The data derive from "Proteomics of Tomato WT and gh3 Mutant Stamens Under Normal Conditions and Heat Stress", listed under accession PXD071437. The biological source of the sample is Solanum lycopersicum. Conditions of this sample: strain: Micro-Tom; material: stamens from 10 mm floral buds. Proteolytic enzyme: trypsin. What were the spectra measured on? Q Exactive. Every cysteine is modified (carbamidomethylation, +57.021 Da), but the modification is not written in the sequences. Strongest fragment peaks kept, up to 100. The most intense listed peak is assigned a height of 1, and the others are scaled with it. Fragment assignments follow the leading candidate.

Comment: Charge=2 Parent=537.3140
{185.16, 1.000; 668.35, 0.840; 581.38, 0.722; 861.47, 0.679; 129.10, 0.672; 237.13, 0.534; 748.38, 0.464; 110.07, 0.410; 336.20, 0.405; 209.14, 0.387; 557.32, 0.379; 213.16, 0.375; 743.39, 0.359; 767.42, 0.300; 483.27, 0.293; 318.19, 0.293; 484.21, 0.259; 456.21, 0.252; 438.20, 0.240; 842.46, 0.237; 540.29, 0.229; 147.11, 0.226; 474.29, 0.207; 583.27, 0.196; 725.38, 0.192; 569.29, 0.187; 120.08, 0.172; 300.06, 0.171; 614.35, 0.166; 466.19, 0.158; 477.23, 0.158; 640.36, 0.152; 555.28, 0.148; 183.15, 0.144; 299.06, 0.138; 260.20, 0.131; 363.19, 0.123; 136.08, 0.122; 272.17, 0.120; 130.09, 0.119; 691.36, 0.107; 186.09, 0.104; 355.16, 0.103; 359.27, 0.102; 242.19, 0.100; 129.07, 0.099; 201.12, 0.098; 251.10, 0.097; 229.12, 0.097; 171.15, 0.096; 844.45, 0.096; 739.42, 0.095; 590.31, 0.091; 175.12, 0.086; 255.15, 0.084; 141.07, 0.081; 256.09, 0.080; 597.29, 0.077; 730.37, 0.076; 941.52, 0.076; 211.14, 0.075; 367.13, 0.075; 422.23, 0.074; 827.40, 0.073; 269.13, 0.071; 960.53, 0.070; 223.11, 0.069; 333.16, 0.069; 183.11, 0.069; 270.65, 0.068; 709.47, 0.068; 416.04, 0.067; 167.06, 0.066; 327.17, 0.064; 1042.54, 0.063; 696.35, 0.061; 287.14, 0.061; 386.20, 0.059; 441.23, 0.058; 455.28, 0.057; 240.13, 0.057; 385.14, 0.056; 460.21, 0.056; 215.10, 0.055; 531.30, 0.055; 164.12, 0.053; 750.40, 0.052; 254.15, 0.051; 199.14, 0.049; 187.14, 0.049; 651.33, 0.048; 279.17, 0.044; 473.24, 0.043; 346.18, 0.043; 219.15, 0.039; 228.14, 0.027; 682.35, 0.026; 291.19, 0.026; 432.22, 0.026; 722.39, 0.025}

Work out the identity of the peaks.
147.11 y1 +K
363.19 y3 +SE
477.23 y4 +N
590.31 y5 +L
691.36 y6 +T
748.38 y7 +G
861.47 y8 +L
960.53 y9 +V
213.16 b2 +LV
129.10 y1-H2O
130.09 y1-NH3
460.21 y4-NH3
730.37 y7-H2O
422.23 y8-H2O++
185.16 a2
386.20 int GTLN

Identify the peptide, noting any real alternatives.
1. LVLGTLNSEK [99%]

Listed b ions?
b2.

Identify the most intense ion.
At m/z 185.16 the ion is a2, which denotes the first 2 residues (LV), charge 1+, minus CO.